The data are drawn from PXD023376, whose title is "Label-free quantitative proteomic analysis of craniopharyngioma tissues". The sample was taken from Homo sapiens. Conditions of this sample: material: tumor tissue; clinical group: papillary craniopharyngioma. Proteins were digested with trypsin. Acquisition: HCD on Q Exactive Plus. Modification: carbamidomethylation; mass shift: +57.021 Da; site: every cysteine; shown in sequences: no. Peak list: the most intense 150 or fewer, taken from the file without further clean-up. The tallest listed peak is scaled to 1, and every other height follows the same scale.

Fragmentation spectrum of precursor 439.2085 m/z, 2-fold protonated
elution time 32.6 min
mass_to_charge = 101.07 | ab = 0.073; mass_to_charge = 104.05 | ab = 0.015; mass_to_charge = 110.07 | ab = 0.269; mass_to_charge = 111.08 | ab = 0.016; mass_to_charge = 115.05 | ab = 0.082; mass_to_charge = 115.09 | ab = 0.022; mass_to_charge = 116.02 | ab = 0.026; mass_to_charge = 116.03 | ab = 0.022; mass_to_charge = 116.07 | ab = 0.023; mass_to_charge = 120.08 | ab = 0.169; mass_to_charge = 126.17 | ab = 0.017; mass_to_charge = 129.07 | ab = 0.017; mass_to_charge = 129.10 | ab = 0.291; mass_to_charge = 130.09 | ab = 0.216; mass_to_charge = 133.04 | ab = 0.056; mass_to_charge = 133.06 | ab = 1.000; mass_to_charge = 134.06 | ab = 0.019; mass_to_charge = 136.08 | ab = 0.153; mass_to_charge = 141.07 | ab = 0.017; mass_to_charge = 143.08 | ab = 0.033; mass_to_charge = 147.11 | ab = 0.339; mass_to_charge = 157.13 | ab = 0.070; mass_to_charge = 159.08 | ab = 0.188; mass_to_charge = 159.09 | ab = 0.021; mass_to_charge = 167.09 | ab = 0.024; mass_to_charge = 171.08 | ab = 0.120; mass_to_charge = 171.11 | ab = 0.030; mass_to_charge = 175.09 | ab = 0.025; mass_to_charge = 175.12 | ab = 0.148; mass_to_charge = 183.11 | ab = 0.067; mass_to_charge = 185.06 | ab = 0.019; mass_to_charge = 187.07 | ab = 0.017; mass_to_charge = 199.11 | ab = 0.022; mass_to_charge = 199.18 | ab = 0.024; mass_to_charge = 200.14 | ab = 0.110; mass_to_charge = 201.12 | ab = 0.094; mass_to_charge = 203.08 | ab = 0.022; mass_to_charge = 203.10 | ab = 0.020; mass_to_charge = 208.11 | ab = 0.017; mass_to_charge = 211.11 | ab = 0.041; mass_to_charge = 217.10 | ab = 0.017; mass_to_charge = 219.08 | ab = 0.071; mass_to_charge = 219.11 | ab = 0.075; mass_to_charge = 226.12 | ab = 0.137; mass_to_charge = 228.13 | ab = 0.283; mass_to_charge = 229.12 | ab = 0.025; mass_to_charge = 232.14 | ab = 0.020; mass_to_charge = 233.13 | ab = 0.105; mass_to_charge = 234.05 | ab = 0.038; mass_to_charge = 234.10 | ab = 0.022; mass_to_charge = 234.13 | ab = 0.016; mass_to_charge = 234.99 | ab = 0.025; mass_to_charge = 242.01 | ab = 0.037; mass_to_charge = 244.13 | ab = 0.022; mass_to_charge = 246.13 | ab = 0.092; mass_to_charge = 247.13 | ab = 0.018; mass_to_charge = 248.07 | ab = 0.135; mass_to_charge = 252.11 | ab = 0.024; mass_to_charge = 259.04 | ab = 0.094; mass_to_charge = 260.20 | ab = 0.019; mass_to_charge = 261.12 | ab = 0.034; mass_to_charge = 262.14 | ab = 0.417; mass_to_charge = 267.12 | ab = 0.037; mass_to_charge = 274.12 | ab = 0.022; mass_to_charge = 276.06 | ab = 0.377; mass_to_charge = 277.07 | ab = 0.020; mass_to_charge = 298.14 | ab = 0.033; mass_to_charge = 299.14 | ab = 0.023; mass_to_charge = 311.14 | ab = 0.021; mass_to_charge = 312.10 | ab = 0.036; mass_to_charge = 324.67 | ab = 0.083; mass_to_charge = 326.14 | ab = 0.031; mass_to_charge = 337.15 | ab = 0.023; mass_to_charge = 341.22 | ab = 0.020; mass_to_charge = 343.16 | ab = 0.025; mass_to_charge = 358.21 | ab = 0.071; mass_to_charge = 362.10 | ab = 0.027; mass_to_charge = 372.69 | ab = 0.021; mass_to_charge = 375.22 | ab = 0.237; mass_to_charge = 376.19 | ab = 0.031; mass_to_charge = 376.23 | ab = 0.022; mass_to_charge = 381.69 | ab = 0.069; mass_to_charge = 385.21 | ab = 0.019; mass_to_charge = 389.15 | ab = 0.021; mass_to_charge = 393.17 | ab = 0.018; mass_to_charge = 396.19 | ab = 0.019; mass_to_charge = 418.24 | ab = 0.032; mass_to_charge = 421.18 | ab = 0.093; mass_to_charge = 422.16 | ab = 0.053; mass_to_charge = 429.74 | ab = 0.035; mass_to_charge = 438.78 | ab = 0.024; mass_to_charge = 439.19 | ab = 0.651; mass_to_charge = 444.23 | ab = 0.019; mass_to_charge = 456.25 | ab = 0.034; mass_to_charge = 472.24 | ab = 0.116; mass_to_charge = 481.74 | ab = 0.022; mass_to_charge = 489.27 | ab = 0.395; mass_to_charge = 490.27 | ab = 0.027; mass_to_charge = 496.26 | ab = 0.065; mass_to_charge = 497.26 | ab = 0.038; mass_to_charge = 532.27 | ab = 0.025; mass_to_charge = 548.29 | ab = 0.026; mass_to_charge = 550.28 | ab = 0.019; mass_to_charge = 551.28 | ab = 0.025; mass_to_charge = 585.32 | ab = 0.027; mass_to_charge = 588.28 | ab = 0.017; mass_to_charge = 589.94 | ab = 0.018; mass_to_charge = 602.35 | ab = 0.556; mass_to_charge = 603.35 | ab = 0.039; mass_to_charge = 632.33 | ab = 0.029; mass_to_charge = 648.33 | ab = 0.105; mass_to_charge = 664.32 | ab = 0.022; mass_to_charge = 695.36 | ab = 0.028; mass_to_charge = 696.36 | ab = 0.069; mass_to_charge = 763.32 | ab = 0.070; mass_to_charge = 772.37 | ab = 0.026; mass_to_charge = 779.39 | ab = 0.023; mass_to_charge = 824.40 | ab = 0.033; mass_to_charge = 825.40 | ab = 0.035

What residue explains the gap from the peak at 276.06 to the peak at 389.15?
A gap of 113.09 fits leucine or isoleucine (L/I), residue mass 113.08.

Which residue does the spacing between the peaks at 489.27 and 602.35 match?
Gap: 113.08 | Match: leucine or isoleucine (L/I) | Residue mass: 113.08

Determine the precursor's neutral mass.
M = (m/z − 1.00728) × 2 = 876.402 Da.

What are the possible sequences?
DCLNLDK [firm]

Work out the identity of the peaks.
ion	m/z
y_1-H2O	129.10
y_1-NH3	130.09
Imm-C(cam)	133.04
y_1	147.11
y_2-H2O	244.13
a_2	248.07
y_2	262.14
b_2	276.06
b_2 isotope	277.07
int LNL	341.22
y_6-H2O++	372.69
y_3	375.22
y_3 isotope	376.23
y_6++	381.69
b_3	389.15
int LNLD	456.25
y_4-NH3	472.24
y_4	489.27
y_4 isotope	490.27
y_5-NH3	585.32
y_5	602.35
y_5 isotope	603.35

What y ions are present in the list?
y1, y2, y3, y4, y5 and y6.

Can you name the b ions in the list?
b2 and b3.

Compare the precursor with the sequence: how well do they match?
By calculation the m/z is 439.2078, which means an error of +1.5 ppm.